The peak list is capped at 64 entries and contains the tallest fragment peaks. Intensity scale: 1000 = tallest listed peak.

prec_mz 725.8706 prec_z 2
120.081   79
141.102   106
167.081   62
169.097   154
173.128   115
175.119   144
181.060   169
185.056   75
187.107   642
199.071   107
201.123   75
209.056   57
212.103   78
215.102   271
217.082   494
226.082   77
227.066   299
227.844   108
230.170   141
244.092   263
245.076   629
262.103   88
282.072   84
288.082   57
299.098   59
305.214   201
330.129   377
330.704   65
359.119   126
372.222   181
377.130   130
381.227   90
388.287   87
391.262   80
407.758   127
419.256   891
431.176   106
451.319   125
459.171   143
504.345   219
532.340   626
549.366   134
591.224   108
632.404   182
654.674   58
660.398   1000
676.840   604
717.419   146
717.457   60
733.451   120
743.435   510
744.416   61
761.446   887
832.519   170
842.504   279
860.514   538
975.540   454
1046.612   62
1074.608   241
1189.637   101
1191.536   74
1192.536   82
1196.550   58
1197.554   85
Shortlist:
#1 [TMTpro]-NLQTVN[Deamidated]VDEN (99%)
Modified residues: a TMTpro tag on the N-terminus and deamidation on N6
Monoisotopic mass: 1449.7272 Da
Mass error: -0.4 ppm
Intensity explained: 68%
Bonds covered: 8 of 9
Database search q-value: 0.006
Protein match: Large ribosomal subunit protein eL31 (RPL31, P62899)
Residues: 116-125
Organism: Homo sapiens
Residues whose order the peaks leave open: E9-N10
Fragment ions:
120.081   79 (?)
141.102   106 (?)
167.081   62 (?)
169.097   154 (?)
173.128   115 (int. TV-CO)
175.119   144 (?)
181.060   169 (?)
185.056   75 (?)
187.107   642 (int. VN[Deamidated]-CO)
199.071   107 (?)
201.123   75 (int. TV)
209.056   57 (?)
212.103   78 (?)
215.102   271 (int. VN[Deamidated])
217.082   494 (?)
226.082   77 (?)
227.066   299 (?)
227.844   108 (?)
230.170   141 (?)
244.092   263 (y2-H2O)
245.076   629 (y2-NH3)
262.103   88 (y2)
282.072   84 (?)
288.082   57 (?)
299.098   59 (?)
305.214   201 (intact tag)
330.129   377 (int. N[Deamidated]VD)
330.704   65 (?)
359.119   126 (y3-H2O)
372.222   181 (?)
377.130   130 (y3)
381.227   90 (?)
388.287   87 (?)
391.262   80 (a1)
407.758   127 (?)
419.256   891 (b1)
431.176   106 (?)
451.319   125 (?)
459.171   143 (y4-NH3)
504.345   219 (a2)
532.340   626 (b2)
549.366   134 (?)
591.224   108 (y5)
632.404   182 (a3)
654.674   58 (?)
660.398   1000 (b3)
676.840   604 (?)
717.419   146 (?)
717.457   60 (?)
733.451   120 (a4)
743.435   510 (b4-H2O)
744.416   61 (b4-NH3)
761.446   887 (b4)
832.519   170 (a5)
842.504   279 (b5-H2O)
860.514   538 (b5)
975.540   454 (b6)
1046.612   62 (a7)
1074.608   241 (b7)
1189.637   101 (b8)
1191.536   74 (?)
1192.536   82 (?)
1196.550   58 (?)
1197.554   85 (?)

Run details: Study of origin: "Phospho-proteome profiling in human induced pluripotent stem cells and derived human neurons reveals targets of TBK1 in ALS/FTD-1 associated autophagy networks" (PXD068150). Taxon: Homo sapiens. Conditions of this sample: method: TMTpro 18-plex, Orbitrap HCD MS2. Proteins were subjected to digestion with trypsin. The fragments were produced by HCD.